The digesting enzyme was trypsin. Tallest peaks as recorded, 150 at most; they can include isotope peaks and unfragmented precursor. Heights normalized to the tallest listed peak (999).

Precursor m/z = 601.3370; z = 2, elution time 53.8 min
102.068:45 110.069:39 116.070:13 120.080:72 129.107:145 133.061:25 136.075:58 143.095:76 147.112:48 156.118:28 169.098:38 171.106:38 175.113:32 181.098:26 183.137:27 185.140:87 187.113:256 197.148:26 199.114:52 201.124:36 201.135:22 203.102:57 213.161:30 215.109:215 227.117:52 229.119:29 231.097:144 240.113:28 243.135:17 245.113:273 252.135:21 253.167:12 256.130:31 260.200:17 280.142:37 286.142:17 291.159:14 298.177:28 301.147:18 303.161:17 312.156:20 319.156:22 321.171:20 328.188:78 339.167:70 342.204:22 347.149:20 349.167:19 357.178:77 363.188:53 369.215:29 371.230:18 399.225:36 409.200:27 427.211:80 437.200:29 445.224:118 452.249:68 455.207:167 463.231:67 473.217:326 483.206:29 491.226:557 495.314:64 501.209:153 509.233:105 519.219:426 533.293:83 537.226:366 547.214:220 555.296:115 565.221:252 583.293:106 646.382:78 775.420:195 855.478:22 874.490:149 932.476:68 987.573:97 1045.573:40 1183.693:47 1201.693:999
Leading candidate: DVLVELGLDTK
Reliability: 90%
Formula: C53H92N12O19; Monoisotopic mass: 1200.6602 Da; Error: -0.6 ppm; Intensity explained: 10%; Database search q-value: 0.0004; Observed mass: 1200.659 Da
Fragment matches: 147.112 is y1; 328.188 is b3; 363.188 is y3; 533.293 is y5; 646.382 is y6; 775.420 is y7; 874.490 is y8; 987.573 is y9